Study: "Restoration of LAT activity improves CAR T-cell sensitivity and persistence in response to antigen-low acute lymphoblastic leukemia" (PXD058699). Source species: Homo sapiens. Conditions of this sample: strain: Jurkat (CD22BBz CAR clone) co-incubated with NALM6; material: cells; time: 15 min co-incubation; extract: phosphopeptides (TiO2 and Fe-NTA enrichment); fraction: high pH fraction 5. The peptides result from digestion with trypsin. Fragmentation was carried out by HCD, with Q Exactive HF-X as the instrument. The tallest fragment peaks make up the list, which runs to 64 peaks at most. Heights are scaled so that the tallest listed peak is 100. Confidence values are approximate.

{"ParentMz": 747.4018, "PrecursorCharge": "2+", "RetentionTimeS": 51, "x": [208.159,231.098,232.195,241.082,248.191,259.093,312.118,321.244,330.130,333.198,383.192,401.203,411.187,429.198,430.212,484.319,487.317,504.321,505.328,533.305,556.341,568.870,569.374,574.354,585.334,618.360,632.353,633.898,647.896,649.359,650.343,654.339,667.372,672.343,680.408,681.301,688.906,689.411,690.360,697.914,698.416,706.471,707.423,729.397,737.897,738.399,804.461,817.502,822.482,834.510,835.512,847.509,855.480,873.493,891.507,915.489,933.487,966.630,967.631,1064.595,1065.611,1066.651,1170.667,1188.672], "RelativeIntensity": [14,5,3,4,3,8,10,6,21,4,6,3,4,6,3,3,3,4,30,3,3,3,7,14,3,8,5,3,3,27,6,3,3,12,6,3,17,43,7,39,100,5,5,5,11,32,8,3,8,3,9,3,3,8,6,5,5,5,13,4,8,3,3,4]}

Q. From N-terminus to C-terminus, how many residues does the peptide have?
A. The peptide is 13 residues long.

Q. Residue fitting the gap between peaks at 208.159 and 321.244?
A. Here the gap is 113.085, a match for leucine or isoleucine (L/I) with its residue mass of 113.084.

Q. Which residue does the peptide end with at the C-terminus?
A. Lysine (K).

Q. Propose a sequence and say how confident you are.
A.
1. EEAVK(+4)EK(+4)S(ph)PSLGK(+4), 0.99

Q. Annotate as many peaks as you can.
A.
  698.416 parent-H3PO4^2+
  738.399 parent-H2O^2+
  505.328 y5
  330.130 b3
  574.354 y6-H3PO4
  208.159 y2
  967.631 y9-H3PO4
  672.343 b12^2+
  312.118 b3-H2O
  835.512 y8-H3PO4
  1065.611 y9
  822.482 b7
  259.093 b2
  618.360 y11^2+
  690.360 b6
  569.374 y11-H3PO4^2+
  429.198 b4
  321.244 y3
  891.507 b8-H3PO4
  231.098 a2
  706.471 y7-H3PO4
  933.487 y8
  241.082 b2-H2O
  411.187 b4-H2O
  1188.672 b11-H3PO4
  401.203 a4
  487.317 y5-H2O
  533.305 y9^2+
  484.319 y9-H3PO4^2+
  232.195 internal VK(+4)
  633.898 y12-H3PO4^2+

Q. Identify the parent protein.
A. Ribosomal L1 domain-containing protein 1 (RSL1D1, O76021), residues 436 to 448.

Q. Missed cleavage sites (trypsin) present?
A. Zero missed sites.

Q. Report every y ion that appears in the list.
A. y2, y3, y5, y8, y9 and y11.